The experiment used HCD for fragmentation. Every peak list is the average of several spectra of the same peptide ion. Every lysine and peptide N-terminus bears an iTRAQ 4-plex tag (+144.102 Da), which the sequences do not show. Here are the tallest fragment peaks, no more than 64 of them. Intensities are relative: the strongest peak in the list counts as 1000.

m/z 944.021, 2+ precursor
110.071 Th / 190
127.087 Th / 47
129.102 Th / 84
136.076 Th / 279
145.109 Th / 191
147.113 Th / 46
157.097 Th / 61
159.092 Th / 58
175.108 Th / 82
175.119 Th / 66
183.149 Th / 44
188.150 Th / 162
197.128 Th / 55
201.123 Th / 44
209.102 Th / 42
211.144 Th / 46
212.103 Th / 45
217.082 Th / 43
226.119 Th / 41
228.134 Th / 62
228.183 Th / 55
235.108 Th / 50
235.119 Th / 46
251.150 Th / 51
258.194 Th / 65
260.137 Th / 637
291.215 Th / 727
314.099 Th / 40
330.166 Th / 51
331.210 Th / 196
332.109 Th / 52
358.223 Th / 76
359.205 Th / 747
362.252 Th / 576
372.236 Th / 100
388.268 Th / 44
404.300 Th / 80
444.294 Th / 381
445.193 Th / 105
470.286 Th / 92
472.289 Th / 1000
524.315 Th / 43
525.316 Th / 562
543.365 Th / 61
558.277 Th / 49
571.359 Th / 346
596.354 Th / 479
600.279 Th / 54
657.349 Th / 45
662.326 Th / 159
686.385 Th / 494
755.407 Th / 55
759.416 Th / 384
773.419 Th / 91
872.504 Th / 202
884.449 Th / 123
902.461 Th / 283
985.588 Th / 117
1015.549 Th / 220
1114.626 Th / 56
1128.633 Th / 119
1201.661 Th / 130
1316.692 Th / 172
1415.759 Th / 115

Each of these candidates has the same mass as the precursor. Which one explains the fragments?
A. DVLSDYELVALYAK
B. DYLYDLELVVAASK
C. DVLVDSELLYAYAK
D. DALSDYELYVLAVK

Best fit: C

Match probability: 99%
Annotation: 291.215: y1 | 362.252: y2 | 525.316: y3 | 596.354: y4 | 759.416: y5 | 872.504: y6 | 985.588: y7 | 1114.626: y8 | 1201.661: y9 | 1316.692: y10 | 1415.759: y11 | 260.137: b1 | 359.205: b2 | 472.289: b3 | 571.359: b4 | 686.385: b5 | 773.419: b6 | 902.461: b7 | 1015.549: b8 | 1128.633: b9 | 755.407: b6-H2O | 884.449: b7-H2O | 331.210: a2 | 444.294: a3 | 543.365: a4 | 217.082: internal SE | 235.108: internal YA | 314.099: internal DSE-H2O | 330.166: internal SEL | 332.109: internal DSE | 445.193: internal DSEL | 136.076: imm Y | 145.109: cleaved tag